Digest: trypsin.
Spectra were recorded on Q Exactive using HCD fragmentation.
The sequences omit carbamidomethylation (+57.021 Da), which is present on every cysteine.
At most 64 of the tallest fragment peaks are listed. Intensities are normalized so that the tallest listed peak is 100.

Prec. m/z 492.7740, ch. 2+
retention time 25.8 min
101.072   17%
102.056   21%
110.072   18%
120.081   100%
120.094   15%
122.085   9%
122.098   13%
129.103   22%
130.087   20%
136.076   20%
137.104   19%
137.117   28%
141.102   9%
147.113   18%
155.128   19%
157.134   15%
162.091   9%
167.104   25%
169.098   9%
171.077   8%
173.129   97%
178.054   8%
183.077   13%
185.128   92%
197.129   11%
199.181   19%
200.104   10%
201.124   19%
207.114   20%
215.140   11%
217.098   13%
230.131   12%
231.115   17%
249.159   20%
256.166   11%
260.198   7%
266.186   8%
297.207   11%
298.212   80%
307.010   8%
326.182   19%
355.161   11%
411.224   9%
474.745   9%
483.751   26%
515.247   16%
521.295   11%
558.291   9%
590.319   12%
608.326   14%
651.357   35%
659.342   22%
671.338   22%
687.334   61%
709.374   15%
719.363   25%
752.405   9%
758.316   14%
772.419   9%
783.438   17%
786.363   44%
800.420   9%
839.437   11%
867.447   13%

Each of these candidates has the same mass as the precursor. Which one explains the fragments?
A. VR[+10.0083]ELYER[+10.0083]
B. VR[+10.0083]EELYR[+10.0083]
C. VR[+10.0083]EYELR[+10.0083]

Answer: C (VR[+10.0083]EYELR[+10.0083]). Matched b and y ions per candidate: 5 for A, 5 for B and 8 for C.

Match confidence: confident, 99%
What each peak is:
185.13  y1
298.21  y2
590.32  y4
719.36  y5
266.19  b2
558.29  b4
687.33  b5
800.42  b6
249.16  b2-NH3
659.34  a5
772.42  a6
102.06  imm E
136.08  imm Y